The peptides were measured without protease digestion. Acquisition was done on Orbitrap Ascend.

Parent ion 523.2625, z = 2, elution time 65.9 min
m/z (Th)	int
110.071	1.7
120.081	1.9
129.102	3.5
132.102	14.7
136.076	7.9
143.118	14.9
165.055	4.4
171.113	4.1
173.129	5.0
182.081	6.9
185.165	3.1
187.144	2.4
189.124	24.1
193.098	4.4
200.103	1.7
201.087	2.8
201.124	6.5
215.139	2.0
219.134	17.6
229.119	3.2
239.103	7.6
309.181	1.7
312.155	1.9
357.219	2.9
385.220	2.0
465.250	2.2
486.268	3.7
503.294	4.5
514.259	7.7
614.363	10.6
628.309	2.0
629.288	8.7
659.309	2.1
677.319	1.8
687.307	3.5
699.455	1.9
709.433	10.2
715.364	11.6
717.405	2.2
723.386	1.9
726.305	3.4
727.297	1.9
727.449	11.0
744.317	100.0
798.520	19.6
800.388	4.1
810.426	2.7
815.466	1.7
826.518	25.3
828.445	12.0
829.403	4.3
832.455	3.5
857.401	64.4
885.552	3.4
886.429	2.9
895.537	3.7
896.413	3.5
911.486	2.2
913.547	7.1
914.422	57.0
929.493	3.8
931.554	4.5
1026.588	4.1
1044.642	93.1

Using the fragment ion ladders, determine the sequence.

Given a precursor m/z of 523.2625 and a charge of 2+, the neutral mass equals 1044.510 Da.

Reading the b ions from the N-terminus, with a proton (1.007) as the start:
b(n) 385.220: +384.213 = unidentified residues
b(n) 514.259: +129.039 = E
b(n) 629.288: +115.029 = D
b(n) 744.317: +115.029 = D
b(n) 857.401: +113.084 = L/I
b(n) 914.422: +57.021 = G
Final b -> MH+ less water: 113.09 = L/I

Partial sequence: {384.213}EDDLGL. L is written for L/I.

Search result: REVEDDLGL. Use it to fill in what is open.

The gap of 384.213 is REV, calculated 384.212.
Whole peptide: calculated 1044.509 Da, measured 1044.510.

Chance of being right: 99%
Peak labels: 132.102 y1 | 171.113 y2-H2O | 189.124 y2 | 201.124 int(EV-CO) | 229.119 int(EV) | 385.220 b3 | 486.268 a4 | 514.259 b4 | 629.288 b5 | 726.305 b6-H2O | 744.317 b6 | 829.403 a7 | 857.401 b7 | 886.429 a8 | 896.413 b8-H2O | 914.422 b8